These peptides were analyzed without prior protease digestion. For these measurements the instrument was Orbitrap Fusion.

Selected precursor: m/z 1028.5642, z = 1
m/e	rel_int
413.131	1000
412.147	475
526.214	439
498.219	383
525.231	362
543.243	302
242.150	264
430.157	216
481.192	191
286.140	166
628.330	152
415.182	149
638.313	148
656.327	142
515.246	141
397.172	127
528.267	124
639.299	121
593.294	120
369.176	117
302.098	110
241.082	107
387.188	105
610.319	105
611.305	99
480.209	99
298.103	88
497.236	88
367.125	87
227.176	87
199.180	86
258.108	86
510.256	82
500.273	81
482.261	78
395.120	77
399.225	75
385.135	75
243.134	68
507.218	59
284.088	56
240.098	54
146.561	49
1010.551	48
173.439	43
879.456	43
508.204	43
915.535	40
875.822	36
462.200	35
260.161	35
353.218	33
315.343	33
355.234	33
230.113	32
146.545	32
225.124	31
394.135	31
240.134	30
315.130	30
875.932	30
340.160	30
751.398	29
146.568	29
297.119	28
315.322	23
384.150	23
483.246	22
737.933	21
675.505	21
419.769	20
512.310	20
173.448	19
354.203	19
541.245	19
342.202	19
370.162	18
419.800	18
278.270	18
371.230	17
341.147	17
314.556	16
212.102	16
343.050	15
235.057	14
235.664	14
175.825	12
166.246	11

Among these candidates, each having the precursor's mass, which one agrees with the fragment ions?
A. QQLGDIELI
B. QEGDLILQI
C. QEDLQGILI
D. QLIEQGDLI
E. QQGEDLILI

Option B: QEGDLILQI. b and y ions matched to peaks: 0 for A, 6 for B, 1 for C, 2 for D and 0 for E.

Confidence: very high
Ion assignments:
199.180 internal LI-CO
227.176 internal LI
230.113 a2
242.150 y2-H2O
258.108 b2
260.161 y2
284.088 internal EGD-H2O
286.140 internal GDL
302.098 internal EGD
315.130 b3
342.202 internal DLI
355.234 y3-H2O
399.225 internal GDLI
412.147 b4-H2O
413.131 b4-NH3
415.182 internal EGDL
430.157 b4
515.246 a5
525.231 b5-H2O
526.214 b5-NH3
543.243 b5
628.330 a6
638.313 b6-H2O
639.299 b6-NH3
656.327 b6
751.398 b7-H2O
879.456 b8-H2O
1010.551 p-H2O